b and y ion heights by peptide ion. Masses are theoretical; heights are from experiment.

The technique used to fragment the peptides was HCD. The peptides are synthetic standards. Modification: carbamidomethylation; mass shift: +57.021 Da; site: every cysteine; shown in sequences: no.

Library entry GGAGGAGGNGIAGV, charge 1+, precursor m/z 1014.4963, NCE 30
243.109 : 333 (b4) / 300.130 : 476 (b5) / 371.167 : 452 (b6) / 428.189 : 333 (b7) / 485.210 : 380 (b8)
599.253 : 523 (b9) / 644.336 : 333 (y8) / 656.275 : 833 (b10) / 769.359 : 999 (b11) / 829.416 : 309 (y11)
840.396 : 785 (b12)

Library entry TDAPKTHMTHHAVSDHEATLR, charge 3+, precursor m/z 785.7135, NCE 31
175.119 : 173 (y1) / 217.082 : 580 (b2) / 288.119 : 148 (b3) / 460.288 : 123 (y4) / 464.728 : 74 (y8²⁺)
549.781 : 123 (y10²⁺) / 560.764 : 86 (b10²⁺) / 589.330 : 173 (y5) / 614.314 : 123 (b6) / 618.310 : 727 (y11²⁺)
629.293 : 407 (b11²⁺) / 664.812 : 407 (b12²⁺) / 686.839 : 136 (y12²⁺) / 714.346 : 999 (b13²⁺) / 726.389 : 666 (y6)
737.363 : 173 (y13²⁺) / 802.884 : 247 (y14²⁺) / 815.376 : 222 (b15²⁺) / 841.416 : 210 (y7) / 871.413 : 395 (y15²⁺)
882.414 : 74 (b8) / 921.937 : 604 (y16²⁺) / 928.448 : 617 (y8) / 983.461 : 86 (b9) / 985.984 : 111 (y17²⁺)
1027.517 : 678 (y9) / 1034.511 : 518 (y18²⁺) / 1098.554 : 727 (y10) / 1120.520 : 234 (b10) / 1235.613 : 160 (y11)

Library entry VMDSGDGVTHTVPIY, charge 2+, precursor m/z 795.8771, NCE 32
182.081 : 230 (y1) / 231.116 : 360 (b2) / 295.165 : 260 (y2) / 346.143 : 240 (b3) / 392.218 : 999 (y3)
433.175 : 40 (b4) / 490.197 : 30 (b5) / 491.286 : 50 (y4) / 500.214 : 10 (b10²⁺) / 550.737 : 80 (b11²⁺)
600.272 : 20 (b12²⁺) / 605.224 : 20 (b6) / 648.798 : 20 (b13²⁺) / 662.245 : 50 (b7) / 729.393 : 30 (y6)
761.313 : 50 (b8) / 830.441 : 30 (y7) / 862.361 : 30 (b9) / 986.531 : 30 (y9) / 999.420 : 110 (b10)
1100.468 : 370 (b11) / 1158.579 : 30 (y11) / 1199.536 : 310 (b12) / 1245.611 : 40 (y12) / 1360.638 : 100 (y13)